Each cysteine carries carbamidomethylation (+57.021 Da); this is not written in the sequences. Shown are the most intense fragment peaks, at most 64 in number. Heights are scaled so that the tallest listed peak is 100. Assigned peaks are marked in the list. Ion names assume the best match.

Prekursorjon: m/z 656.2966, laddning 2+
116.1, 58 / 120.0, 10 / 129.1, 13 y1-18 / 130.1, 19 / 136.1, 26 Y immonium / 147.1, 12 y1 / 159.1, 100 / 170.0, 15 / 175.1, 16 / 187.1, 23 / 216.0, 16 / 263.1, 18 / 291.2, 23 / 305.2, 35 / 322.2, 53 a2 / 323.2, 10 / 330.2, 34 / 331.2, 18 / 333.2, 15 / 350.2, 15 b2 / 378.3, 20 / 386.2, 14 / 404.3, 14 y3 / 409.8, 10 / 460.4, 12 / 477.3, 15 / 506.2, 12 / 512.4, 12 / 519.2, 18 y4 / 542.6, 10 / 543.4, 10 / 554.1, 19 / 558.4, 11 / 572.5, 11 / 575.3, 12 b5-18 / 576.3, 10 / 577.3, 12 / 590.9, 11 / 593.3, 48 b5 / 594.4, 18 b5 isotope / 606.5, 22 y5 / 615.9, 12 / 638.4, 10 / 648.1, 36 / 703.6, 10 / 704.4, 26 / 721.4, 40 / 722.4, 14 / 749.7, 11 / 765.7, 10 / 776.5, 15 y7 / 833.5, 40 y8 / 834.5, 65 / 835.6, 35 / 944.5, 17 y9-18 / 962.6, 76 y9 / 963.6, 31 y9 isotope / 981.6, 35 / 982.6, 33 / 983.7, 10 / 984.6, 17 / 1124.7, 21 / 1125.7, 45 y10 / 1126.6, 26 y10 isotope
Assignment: WYEGGLSDQEK, probability 99%
Mods: none | Formula: C58H82N14O21 | Error: +0.6 ppm | Share of listed intensity explained: 34% | From protein: AP complex subunit sigma (TGME49_313450, A0A125YFX4) | Position in protein: 19-29 | Order taken from the database: Q9-E10

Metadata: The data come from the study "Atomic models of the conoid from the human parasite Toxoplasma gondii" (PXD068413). The sample analysed here came from Toxoplasma gondii. The enzyme used for digestion was trypsin. Mass spectrometer used: Orbitrap Eclipse. The fragment scans are low resolution (about ±0.5 m/z).